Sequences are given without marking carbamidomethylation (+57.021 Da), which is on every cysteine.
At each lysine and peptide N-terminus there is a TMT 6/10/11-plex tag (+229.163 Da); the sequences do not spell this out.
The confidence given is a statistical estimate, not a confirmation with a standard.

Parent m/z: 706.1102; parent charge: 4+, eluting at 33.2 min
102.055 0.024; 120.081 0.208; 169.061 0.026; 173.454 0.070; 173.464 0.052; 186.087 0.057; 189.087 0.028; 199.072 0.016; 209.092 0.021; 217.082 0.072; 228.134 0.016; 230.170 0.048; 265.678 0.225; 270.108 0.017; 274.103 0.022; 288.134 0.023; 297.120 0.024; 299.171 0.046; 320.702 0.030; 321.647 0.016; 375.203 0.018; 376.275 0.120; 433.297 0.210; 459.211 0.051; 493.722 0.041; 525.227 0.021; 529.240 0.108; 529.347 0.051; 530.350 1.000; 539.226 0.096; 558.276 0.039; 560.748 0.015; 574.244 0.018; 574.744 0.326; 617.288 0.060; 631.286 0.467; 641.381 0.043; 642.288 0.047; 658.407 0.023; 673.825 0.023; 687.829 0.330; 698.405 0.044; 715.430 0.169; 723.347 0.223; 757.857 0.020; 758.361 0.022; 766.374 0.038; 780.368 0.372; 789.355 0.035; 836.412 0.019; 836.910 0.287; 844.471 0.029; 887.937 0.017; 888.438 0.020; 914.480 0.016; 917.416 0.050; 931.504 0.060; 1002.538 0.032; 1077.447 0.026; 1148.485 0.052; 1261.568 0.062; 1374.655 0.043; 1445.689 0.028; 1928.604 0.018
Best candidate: CHDFQCALLANLFASEGQPGK, probability 99%
Formula: C118[13C]8H195N31[15N]2O36S2
Calculated mass: 2820.4093 Da
Precursor error: +0.8 ppm
Intensity explained: 86%
Bond coverage: 18 of 20
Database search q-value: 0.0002
Order not shown by the fragments: C1-D3
Marked peaks: 530.350 y3, 631.286 b8^2+, 780.368 b11^2+, 687.829 b9^2+, 574.744 b7^2+, 836.910 b12^2+, 265.678 y3^2+, 723.347 b10^2+, 433.297 y2, 120.081 imm(F), 715.430 y5, 376.275 y1, 539.226 b6^2+, 217.082 int. SE, 1261.568 b8, 931.504 y7, 186.087 int. AN, 1148.485 b7, 459.211 b5^2+, 917.416 b5, 230.170 intact tag, 642.288 b3, 299.171 int. LAN, 698.405 y5-NH3, 1374.655 b9, 641.381 y4-NH3, 789.355 b4, 1002.538 y8, 844.471 y6, 189.087 int. SE-CO, 1445.689 b10, 1077.447 b6, 102.055 imm(E), 658.407 y4, 274.103 int. SEG, 375.203 int. NLF, 321.647 b3^2+, 228.134 int. NL, 199.072 int. SE-H2O, 914.480 y7-NH3

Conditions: The biological source of the sample is Homo sapiens. Sample details: material: sperm from semen; clinical group: normal. The protease here was trypsin. Instrument: Orbitrap Fusion, HCD.